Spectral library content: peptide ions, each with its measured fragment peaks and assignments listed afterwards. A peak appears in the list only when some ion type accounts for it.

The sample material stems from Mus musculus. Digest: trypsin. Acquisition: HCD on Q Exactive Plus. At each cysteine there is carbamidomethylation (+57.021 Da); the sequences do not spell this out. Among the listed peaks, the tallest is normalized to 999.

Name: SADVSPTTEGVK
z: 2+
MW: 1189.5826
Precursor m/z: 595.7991
peak	m/z (Th)	Intensity	Ion
1	84.081	130	imm K-NH3
2	129.102	237	y1-H2O
3	130.086	128	y1-NH3
4	131.081	559	a2
5	147.113	354	y1
6	159.076	521	b2
7	274.103	999	b3
8	302.133	72	DVS internal
9	303.202	120	y3
10	345.176	144	a4
11	366.200	85	y7^2
12	373.171	79	b4
13	432.249	56	y4
14	460.202	54	b5
15	533.293	95	y5
16	634.340	88	y6
17	731.392	754	y7
18	800.415	65	y8-H2O
19	818.423	858	y8
20	917.491	158	y9
21	1032.518	220	y10
END
Est. probability: 99%